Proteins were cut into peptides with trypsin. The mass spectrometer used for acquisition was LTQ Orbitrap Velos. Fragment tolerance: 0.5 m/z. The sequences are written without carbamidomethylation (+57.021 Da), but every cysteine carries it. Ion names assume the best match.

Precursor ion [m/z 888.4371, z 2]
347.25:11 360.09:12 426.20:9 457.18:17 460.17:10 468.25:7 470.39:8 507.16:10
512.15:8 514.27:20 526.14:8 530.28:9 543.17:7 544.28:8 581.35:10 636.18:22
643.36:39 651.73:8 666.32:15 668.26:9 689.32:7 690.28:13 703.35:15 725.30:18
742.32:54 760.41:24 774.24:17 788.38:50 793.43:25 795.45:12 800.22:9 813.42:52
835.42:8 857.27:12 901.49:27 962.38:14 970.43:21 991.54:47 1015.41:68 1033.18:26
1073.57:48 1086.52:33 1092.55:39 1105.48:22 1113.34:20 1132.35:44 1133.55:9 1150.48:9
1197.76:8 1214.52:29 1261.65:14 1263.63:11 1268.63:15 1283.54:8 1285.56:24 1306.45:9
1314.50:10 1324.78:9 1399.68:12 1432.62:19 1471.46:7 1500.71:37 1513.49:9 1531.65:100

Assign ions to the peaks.
b8-H2O 742.32, y7 788.38, y10 1073.57, b12 1132.35, y12^2+ 643.36, y15 1500.71, y8 901.49, y12 1285.56, b8 760.41, b10-H2O 970.43, y12-NH3 1268.63, b7 703.35, b3-NH3 360.09, y14 1399.68, b9-H2O 857.27, b12 isotope 1133.55, y4 530.28, b15-NH3 1471.46

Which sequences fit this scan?
FQTGGPDGDLGSNELLR 99%